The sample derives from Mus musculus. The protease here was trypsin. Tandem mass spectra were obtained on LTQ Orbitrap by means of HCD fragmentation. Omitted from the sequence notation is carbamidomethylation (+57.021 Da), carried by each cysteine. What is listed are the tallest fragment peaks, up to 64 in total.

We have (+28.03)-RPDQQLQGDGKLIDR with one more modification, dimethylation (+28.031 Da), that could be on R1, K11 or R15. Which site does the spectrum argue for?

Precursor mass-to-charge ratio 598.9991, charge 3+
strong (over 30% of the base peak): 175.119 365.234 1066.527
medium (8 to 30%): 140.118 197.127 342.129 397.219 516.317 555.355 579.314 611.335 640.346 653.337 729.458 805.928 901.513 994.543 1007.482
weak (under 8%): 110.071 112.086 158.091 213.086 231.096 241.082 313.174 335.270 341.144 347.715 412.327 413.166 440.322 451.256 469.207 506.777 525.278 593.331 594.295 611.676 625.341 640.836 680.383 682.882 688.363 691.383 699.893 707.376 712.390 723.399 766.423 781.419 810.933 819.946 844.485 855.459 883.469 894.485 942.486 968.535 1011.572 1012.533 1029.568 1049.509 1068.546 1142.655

Putting the modification on K11 matches y1 at 175.119, y4 at 516.317 and b11^2+ at 640.346; putting it on R15 does not. Compatible with y6^2+ at 365.234, y14^2+ at 805.928 and b9 at 1066.527: K11. Not compatible: R1. The modification sits at K11, so the peptide is (+28.03)-RPDQQLQGDGK(+28.03)LIDR.

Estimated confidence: good
Explained peaks:
  112.086 immonium R-NH3
  158.091 y1-NH3
  175.119 y1
  213.086 internal PD
  341.144 internal PDQ
  365.234 y6^2+
  397.219 b3
  440.322 internal GK(+28.03)LI
  451.256 y8^2+
  469.207 internal PDQQ
  506.777 y9-NH3^2+
  516.317 y4
  525.278 b4
  593.331 prec-NH3^3+
  625.341 a5
  640.346 b11^2+
  653.337 b5
  688.363 b12-NH3^2+
  691.383 y12-NH3^2+
  699.893 y12^2+
  729.458 y6
  766.423 b6
  805.928 y14^2+
  810.933 b14^2+
  844.485 y7
  894.485 b7
  901.513 y8
  1011.572 y9-H2O
  1012.533 y9-NH3
  1029.568 y9
  1049.509 b9-NH3
  1066.527 b9
  1142.655 y10